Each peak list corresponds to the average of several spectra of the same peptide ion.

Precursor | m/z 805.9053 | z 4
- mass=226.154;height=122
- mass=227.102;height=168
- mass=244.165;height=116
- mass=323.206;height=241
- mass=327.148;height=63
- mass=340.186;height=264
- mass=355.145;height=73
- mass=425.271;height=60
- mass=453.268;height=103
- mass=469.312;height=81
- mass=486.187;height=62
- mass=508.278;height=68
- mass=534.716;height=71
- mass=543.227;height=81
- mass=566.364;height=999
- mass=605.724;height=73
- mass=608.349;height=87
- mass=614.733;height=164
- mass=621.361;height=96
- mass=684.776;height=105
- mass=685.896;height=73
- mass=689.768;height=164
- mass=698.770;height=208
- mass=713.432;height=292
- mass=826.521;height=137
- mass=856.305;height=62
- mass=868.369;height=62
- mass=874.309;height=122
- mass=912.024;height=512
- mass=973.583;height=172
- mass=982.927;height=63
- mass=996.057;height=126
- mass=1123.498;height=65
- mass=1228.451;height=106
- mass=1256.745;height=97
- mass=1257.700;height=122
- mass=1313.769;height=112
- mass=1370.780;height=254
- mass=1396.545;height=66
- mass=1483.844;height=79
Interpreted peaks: 244.165 (y2 +PK), 469.312 (y4 +PK), 566.364 (y5 +P), 713.432 (y6 +F), 826.521 (y7 +L), 973.583 (y8 +F), 1256.745 (y11 +PSV), 1313.769 (y12 +G), 1370.780 (y13 +G), 685.896 (y13++), 1483.844 (y14 +L), 912.024 (y17++ +PEL), 608.349 (y17+++), 996.057 (y19++ +PA), 982.927 (b19++), 226.154 (y2-H2O), 227.102 (int PE), 323.206 (int PPK), 340.186 (int PEL), 355.145 (int PPC[Carbamidomethyl]), 453.268 (int PELL), 508.278 (int PAPEL), 621.361 (int PAPELL)
Suggested sequence: SCDKTHTCPPC[Carbamidomethyl]PAPELLGGPSVFLFPPKPK 0.90
PTMs: carbamidomethylation on C11
Elemental formula: C146H226N36O40S3
Cleavages seen: 12 of 29

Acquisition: Fragmentation | HCD.